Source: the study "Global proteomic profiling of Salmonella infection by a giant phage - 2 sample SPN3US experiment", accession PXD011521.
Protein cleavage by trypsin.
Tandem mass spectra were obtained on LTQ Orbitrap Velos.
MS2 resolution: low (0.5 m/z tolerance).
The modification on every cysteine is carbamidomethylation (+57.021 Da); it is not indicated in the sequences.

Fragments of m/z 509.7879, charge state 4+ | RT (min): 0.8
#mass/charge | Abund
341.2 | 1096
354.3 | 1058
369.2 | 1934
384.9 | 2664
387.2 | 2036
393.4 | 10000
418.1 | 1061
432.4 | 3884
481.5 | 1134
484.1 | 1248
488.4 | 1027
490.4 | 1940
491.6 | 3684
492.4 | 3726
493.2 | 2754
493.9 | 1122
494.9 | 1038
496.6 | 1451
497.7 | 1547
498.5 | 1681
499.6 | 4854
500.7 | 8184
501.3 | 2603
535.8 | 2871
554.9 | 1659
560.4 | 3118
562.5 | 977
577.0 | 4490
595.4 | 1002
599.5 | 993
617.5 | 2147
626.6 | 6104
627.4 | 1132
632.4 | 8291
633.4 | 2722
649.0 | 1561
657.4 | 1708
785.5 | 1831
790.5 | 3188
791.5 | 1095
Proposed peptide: LQEGTKPTALLVPQQGVTR
Probability: 0.90
Modified residues: none; Chemical formula: C89H154N26O28; Cleavages seen: 6 of 18; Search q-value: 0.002; Precursor neutral mass: 2035.122 Da; Residues the ladder does not order: L1-K6, P7-L10, P13-Q14, G16-R19
Ion assignments: 432.4 (y4), 560.4 (y5 +Q), 785.5 (y7 +PQ), 393.4 (y7 2+), 499.6 (y9 2+ +LV), 657.4 (b6), 577.0 (b11 2+), 626.6 (b12 2+ +V), 354.3 (b3-NH3)